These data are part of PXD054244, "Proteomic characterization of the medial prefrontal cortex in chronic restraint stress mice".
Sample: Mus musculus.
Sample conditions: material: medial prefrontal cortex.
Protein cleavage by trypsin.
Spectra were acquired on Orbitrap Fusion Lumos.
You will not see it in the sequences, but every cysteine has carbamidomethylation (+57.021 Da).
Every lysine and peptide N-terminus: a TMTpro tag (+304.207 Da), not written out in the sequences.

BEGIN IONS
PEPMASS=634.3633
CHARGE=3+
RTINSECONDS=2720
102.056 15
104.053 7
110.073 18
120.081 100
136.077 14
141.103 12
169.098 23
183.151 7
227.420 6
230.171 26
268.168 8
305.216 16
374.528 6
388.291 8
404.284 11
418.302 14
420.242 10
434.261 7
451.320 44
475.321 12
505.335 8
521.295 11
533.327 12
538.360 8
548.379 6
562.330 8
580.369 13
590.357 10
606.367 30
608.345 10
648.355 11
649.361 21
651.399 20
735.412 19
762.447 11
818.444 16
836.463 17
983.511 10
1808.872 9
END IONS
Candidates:
#1 IGMETFPAVAEK (99%)
Mods: only the fixed ones
Formula: C74[13C]14H143N15[15N]4O24S
Calculated monoisotopic mass: 1900.0625 Da
Error: +2.9 ppm
Share of listed intensity explained: 65%
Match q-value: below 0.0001
From protein: Telomerase-binding protein EST1A (Smg6, P61406)
Order not shown by the fragments: P7-V9
Assigned peaks: immonium E 102.056; immonium M 104.053; immonium F 120.081; internal-PA-CO 141.103; internal-PA 169.098; internal-PAV 268.168; whole tag 305.216; b1 418.302; y1 451.320; b2 475.321; y7^2+ 533.327; y2 580.369; b3 606.367; y9^2+ 648.355; y3 651.399; b4 735.412; b5-H2O 818.444; b5 836.463; b6 983.511